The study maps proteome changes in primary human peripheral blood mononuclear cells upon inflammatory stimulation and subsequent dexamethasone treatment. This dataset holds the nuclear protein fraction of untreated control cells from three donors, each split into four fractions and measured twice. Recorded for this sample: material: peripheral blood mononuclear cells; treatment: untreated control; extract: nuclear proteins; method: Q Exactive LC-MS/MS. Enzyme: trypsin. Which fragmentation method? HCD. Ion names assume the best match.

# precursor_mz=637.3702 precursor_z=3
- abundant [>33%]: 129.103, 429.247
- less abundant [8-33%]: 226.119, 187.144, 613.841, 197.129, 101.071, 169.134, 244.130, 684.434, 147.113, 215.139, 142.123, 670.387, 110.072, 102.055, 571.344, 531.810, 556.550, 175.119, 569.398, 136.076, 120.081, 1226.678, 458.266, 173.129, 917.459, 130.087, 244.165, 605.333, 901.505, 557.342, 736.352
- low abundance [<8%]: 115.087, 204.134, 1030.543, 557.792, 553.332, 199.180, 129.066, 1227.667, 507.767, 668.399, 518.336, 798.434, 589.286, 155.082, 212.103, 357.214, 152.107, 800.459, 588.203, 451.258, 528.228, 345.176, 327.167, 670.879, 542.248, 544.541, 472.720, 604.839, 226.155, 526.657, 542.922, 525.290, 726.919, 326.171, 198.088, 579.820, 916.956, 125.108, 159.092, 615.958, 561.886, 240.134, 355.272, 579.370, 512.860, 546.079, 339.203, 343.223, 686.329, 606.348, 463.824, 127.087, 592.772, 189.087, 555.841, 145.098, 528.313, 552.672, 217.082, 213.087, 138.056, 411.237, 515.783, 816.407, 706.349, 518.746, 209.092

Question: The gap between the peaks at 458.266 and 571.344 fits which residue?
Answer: The interval measures 113.078 and matches leucine or isoleucine (L/I), residue mass 113.084.

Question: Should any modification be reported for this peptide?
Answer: None.

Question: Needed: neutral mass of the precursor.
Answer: First m/z − 1.00728, then × 3: 1909.089 Da.

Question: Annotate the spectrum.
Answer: 147.113 -> y1 +K | 204.134 -> y2 +G | 429.247 -> y4 +PQ | 557.342 -> y5 +K | 343.223 -> y6²⁺ +K | 800.459 -> y7 +D | 901.505 -> y8 +T | 451.258 -> y8²⁺ | 1030.543 -> y9 +E | 515.783 -> y9²⁺ | 1226.678 -> y11 +PV | 613.841 -> y11²⁺ | 670.387 -> y12²⁺ +L | 726.919 -> y13²⁺ +I | 215.139 -> b2 +LT | 458.266 -> b4 +DK | 571.344 -> b5 +I | 684.434 -> b6 +L | 129.103 -> y1-H2O | 130.087 -> y1-NH3 | 411.237 -> y4-H2O | 668.399 -> y6-NH3 | 604.839 -> y11-H2O²⁺ | 605.333 -> y11-NH3²⁺ | 197.129 -> b2-H2O | 553.332 -> b5-H2O | 187.144 -> a2 | 326.171 -> PVE internal | 327.167 -> TDK-H2O internal | 345.176 -> TDK internal | 355.272 -> KIL internal | 357.214 -> DKI internal | 542.248 -> PVETD internal | 101.071 -> imm(Q) | 102.055 -> imm(E)

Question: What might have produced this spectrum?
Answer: LTDKILPVETDKKPQGK
P(correct): 99%

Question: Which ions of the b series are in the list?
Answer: b2, b4, b5 and b6.